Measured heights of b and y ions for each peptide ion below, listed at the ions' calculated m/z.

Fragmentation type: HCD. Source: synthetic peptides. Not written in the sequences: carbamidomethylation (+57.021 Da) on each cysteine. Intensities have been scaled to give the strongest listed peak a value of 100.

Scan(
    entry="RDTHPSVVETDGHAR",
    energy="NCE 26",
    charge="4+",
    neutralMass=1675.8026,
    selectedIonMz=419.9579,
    msms=[(175.119, 4, "y1"), (192.111, 13, "y3^2+"), (203.103, 3, "b5^3+"), (220.622, 44, "y4^2+"), (246.156, 19, "y2"), (255.625, 14, "b4^2+"), (272.135, 14, "b2"), (278.135, 8, "y5^2+"), (298.159, 1, "b8^3+"), (304.151, 2, "b5^2+"), (328.659, 14, "y6^2+"), (341.174, 1, "b9^3+"), (347.667, 15, "b6^2+"), (373.183, 7, "b3"), (383.215, 15, "y3"), (389.863, 100, "y11^3+"), (393.180, 6, "y7^2+"), (397.201, 18, "b7^2+"), (435.550, 1, "y12^3+"), (440.236, 28, "y4"), (442.715, 18, "y8^2+"), (446.735, 26, "b8^2+"), (469.232, 5, "y13^3+"), (477.892, 2, "b13^3+"), (492.249, 12, "y9^2+"), (501.571, 1, "b14^3+"), (510.242, 89, "b4"), (511.257, 43, "b9^2+"), (535.765, 15, "y10^2+"), (555.263, 22, "y5"), (561.781, 4, "b10^2+"), (584.291, 13, "y11^2+"), (619.294, 11, "b11^2+"), (647.805, 3, "b12^2+"), (656.311, 19, "y6"), (785.354, 18, "y7"), (793.395, 3, "b7"), (884.422, 11, "y8"), (892.464, 2, "b8"), (983.490, 2, "y9"), (1070.522, 2, "y10")]
)

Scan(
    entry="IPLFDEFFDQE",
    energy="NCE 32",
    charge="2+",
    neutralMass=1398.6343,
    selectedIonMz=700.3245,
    msms=[(148.060, 76, "y1"), (211.144, 46, "b2"), (276.119, 22, "y2"), (324.228, 18, "b3"), (391.146, 16, "y3"), (471.297, 17, "b4"), (538.214, 3, "y4"), (586.324, 36, "b5"), (715.366, 83, "b6"), (862.435, 100, "b7"), (1009.503, 24, "b8"), (1124.530, 48, "b9"), (1252.589, 3, "b10")]
)

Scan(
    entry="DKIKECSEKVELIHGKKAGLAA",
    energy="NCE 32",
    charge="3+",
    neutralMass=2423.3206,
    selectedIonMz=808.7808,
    msms=[(161.092, 32, "y2"), (244.129, 100, "b2"), (357.213, 88, "b3"), (426.756, 74, "y9^2+"), (530.330, 16, "y6"), (539.840, 25, "y11^2+"), (559.779, 15, "b9^2+"), (604.362, 15, "y12^2+"), (614.351, 13, "b5"), (658.425, 20, "y7"), (673.835, 40, "b11^2+"), (715.446, 62, "y8"), (730.377, 48, "b12^2+"), (786.919, 40, "b13^2+"), (825.981, 28, "y16^2+"), (852.505, 98, "y9"), (855.448, 45, "b14^2+"), (905.996, 38, "y17^2+"), (965.589, 20, "y10"), (970.517, 57, "y18^2+"), (990.456, 25, "b8"), (1012.054, 17, "b17^2+"), (1034.565, 57, "y19^2+"), (1047.572, 18, "b18^2+"), (1091.107, 36, "y20^2+"), (1207.716, 23, "y12")]
)

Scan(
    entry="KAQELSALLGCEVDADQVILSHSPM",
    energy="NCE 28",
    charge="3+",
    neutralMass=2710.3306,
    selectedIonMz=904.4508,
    msms=[(110.071, 9, "imm. H"), (150.058, 8, "y1"), (200.139, 7, "b2"), (247.111, 93, "y2"), (328.198, 6, "b3"), (334.143, 40, "y3"), (421.243, 7, "b8^2+"), (457.241, 13, "b4"), (471.202, 27, "y4"), (477.785, 16, "b9^2+"), (558.234, 57, "y5"), (563.782, 5, "y10^2+"), (570.325, 32, "b5"), (586.311, 7, "b11^2+"), (650.832, 20, "b12^2+"), (657.357, 30, "b6"), (671.318, 80, "y6"), (700.366, 12, "b13^2+"), (728.394, 40, "b7"), (757.880, 16, "b14^2+"), (784.402, 88, "y7"), (793.398, 16, "b15^2+"), (841.478, 100, "b8"), (850.912, 16, "b16^2+"), (883.471, 34, "y8"), (914.941, 21, "b17^2+"), (954.562, 86, "b9"), (964.475, 46, "b18^2+"), (1077.559, 11, "b20^2+"), (1126.556, 29, "y10"), (1171.614, 16, "b11"), (1197.593, 24, "y11"), (1233.121, 22, "b23^2+"), (1300.657, 20, "b12"), (1312.620, 39, "y12")]
)

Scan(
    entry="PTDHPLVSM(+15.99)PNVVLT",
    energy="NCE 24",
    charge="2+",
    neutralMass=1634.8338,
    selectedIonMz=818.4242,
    msms=[(120.066, 1, "y1"), (199.108, 1, "b2"), (233.150, 7, "y2"), (314.135, 1, "b3"), (332.218, 2, "y3"), (431.286, 1, "y4"), (451.194, 5, "b4"), (497.737, 2, "b9^2+"), (546.263, 1, "b10^2+"), (548.246, 1, "b5"), (603.285, 29, "b11^2+"), (642.382, 5, "y6"), (652.819, 100, "b12^2+"), (661.330, 4, "b6"), (702.353, 56, "b13^2+"), (758.895, 20, "b14^2+"), (760.399, 11, "b7"), (789.417, 1, "y7"), (847.431, 2, "b8"), (876.450, 1, "y8"), (994.466, 16, "b9"), (1185.655, 1, "y11"), (1205.562, 2, "b11"), (1304.630, 7, "b12"), (1403.699, 5, "b13")]
)

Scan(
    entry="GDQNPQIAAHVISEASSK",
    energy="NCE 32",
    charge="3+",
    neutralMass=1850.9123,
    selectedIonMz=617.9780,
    msms=[(147.113, 17, "y1"), (173.056, 14, "b2"), (234.145, 4, "y2"), (301.114, 6, "b3"), (321.177, 3, "y3"), (361.190, 3, "y7^2+"), (415.157, 4, "b4"), (479.254, 12, "y9^2+"), (514.772, 11, "y10^2+"), (550.291, 21, "y11^2+"), (606.833, 18, "y12^2+"), (608.289, 11, "y6"), (670.862, 5, "y13^2+"), (719.388, 100, "y14^2+"), (721.373, 24, "y7"), (776.410, 16, "y15^2+"), (820.441, 14, "y8"), (957.500, 18, "y9"), (1099.574, 15, "y11"), (1212.658, 11, "y12")]
)

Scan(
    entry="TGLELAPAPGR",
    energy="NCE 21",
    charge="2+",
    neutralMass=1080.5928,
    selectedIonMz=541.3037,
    msms=[(159.076, 1, "b2"), (175.119, 1, "y1"), (232.140, 1, "y2"), (249.145, 1, "y5^2+"), (272.160, 8, "b3"), (284.664, 1, "y6^2+"), (329.193, 6, "y3"), (341.206, 1, "y7^2+"), (400.230, 2, "y4"), (401.203, 15, "b4"), (405.727, 1, "y8^2+"), (462.269, 4, "y9^2+"), (490.780, 1, "y10^2+"), (497.283, 100, "y5"), (514.287, 18, "b5"), (568.320, 40, "y6"), (585.324, 40, "b6"), (681.404, 16, "y7"), (753.414, 2, "b8"), (810.447, 8, "y8"), (850.467, 1, "b9"), (923.531, 1, "y9"), (980.552, 1, "y10")]
)

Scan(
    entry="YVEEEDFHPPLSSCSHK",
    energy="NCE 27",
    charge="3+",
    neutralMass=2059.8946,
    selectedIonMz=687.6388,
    msms=[(147.113, 1, "y1"), (263.139, 18, "b2"), (284.172, 1, "y2"), (392.182, 3, "b3"), (506.748, 11, "y9^2+"), (521.224, 1, "b4"), (575.277, 3, "y10^2+"), (648.811, 5, "y11^2+"), (678.809, 1, "b11^2+"), (705.298, 1, "y6"), (706.325, 7, "y12^2+"), (770.846, 10, "y13^2+"), (818.383, 1, "y7"), (835.367, 17, "y14^2+"), (899.889, 100, "y15^2+"), (915.435, 4, "y8"), (949.423, 14, "y16^2+"), (1012.488, 28, "y9"), (1149.547, 2, "y10")]
)

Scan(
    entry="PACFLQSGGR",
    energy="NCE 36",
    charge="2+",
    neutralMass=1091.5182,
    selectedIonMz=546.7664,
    msms=[(169.097, 41, "b2"), (175.119, 9, "y1"), (232.140, 2, "y2"), (289.162, 9, "y3"), (329.128, 45, "b3"), (376.194, 29, "y4"), (462.721, 1, "y8^2+"), (476.196, 10, "b4"), (504.252, 42, "y5"), (589.280, 2, "b5"), (617.337, 63, "y6"), (764.405, 69, "y7"), (924.436, 100, "y8"), (995.473, 80, "y9")]
)